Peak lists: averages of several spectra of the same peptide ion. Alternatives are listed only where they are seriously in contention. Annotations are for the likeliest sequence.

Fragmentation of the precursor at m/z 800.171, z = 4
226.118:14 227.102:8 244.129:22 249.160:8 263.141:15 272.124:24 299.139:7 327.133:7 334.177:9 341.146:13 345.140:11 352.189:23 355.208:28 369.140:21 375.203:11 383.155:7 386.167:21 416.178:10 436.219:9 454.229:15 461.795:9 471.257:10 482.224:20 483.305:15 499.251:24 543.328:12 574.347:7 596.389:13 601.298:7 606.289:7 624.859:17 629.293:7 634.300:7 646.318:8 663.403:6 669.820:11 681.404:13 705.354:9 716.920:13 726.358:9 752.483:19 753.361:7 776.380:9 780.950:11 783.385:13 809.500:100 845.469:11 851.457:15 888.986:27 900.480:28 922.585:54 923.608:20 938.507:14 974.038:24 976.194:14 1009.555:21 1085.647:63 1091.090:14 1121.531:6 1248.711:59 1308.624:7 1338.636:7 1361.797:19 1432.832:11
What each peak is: y_3 355.21; y_4 483.31; y_5 596.39; y_7 752.48; y_8 809.50; y_9 922.59; y_9²⁺ 461.80; y_10 1085.65; y_10²⁺ 543.33; y_11 1248.71; y_11²⁺ 624.86; y_12 1361.80; y_12²⁺ 681.40; y_13 1432.83; y_13²⁺ 716.92; y_14²⁺ 780.95; y_15²⁺ 845.47; y_16²⁺ 888.99; y_18²⁺ 974.04; y_19²⁺ 1009.56; y_20²⁺ 1091.09; y_24³⁺ 851.46; y_25³⁺ 900.48; y_27³⁺ 976.19; b_3 272.12; b_4 386.17; b_5 499.25; b_6 646.32; b_13 1308.62; b_4-NH3 369.14; b_5-NH3 482.22; b_6-NH3 629.29; a_3 244.13; a_5 471.26; int(YY-CO) 299.14; int(YY) 327.13; int(YIG) 334.18; int(SEQ) 345.14; int(NLF) 375.20; int(SEQA) 416.18
Candidates, best first: {"N[+0.9840]GVNLFAGDKYAGLSEQALYYIGGVIKHAK": "fairly high", "NGVN[+0.9840]LFAGDKYAGLSEQALYYIGGVIKHAK": "very low"}
Mods: deamidation on N1; Theoretical neutral mass: 3196.6557 Da; Bonds covered: 21 of 29; Protein match: Glutamine synthetase (glnA, P0A9C5); Position in protein: 278-307; Organism: Escherichia coli; Order taken from the database: N1-V3, A7-K10, G24-V25, H28-K30

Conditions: Taxonomy: Escherichia coli. Spectra were acquired by HCD fragmentation.